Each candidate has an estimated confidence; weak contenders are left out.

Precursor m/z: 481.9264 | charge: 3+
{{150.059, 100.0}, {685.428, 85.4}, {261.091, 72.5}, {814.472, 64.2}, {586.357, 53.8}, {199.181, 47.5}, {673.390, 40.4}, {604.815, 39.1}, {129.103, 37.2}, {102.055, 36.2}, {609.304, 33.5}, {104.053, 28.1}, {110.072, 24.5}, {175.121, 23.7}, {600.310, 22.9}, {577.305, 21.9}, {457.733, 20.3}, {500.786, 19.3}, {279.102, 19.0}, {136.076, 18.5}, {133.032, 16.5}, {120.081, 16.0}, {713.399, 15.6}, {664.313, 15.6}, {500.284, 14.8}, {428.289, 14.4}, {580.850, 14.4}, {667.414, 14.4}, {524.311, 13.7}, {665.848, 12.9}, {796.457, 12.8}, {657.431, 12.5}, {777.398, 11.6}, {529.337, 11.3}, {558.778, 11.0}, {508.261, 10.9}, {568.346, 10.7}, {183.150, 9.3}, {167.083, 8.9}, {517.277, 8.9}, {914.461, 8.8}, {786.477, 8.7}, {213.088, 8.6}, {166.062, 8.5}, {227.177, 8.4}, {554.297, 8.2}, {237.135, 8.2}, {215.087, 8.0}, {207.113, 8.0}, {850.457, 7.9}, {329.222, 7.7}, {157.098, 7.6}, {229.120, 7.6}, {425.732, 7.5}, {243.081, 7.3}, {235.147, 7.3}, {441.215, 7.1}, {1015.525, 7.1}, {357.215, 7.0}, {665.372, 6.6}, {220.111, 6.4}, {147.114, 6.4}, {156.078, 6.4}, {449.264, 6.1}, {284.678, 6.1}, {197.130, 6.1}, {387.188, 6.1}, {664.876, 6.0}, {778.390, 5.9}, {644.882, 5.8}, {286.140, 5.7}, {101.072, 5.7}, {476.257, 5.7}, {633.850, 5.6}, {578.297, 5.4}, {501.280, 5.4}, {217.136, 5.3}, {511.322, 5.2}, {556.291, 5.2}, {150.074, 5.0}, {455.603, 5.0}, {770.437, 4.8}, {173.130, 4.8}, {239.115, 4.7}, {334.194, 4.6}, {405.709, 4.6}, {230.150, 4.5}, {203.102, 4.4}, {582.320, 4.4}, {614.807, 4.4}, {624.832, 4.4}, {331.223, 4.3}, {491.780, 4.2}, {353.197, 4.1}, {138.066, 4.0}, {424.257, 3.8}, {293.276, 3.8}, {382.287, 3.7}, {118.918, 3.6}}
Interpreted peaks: y1 = 175.121 | y5 = 517.277 | y6 = 664.313 | y7 = 777.398 | y8 = 914.461 | y8++ = 457.733 | y9++ = 508.261 | y10++ = 558.778 | y11++ = 609.304 | y12++ = 665.848 | b2 = 227.177 | b6++ = 334.194 | y6-CH4SO = 600.310 | y7-CH4SO = 713.399 | y8-CH4SO = 850.457 | y8-CH4SO++ = 425.732 | y11-CH4SO++ = 577.305 | y12-CH4SO++ = 633.850 | a2 = 199.181 | prec-NH3+++ = 476.257 | imm(M) = 104.053 | imm(H) = 110.072
Top hit: LLTTTHLM(ox)GGLDR, 0.99
Molecular formula: C61H106N18O20S; Error: +1.5 ppm; Bonds covered: 9 of 12; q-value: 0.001

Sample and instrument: The analysed material came from Desulfofundulus sp. TPOSR. Sample conditions: strain: TPOSR (DSM 110707); genome: GCF_011393055.1; material: cells; treatment: lactate (20 mM) as electron donor; time: mid-exponential phase. enzyme=trypsin. The spectra come from Orbitrap Exploris 480, and fragmentation was by HCD.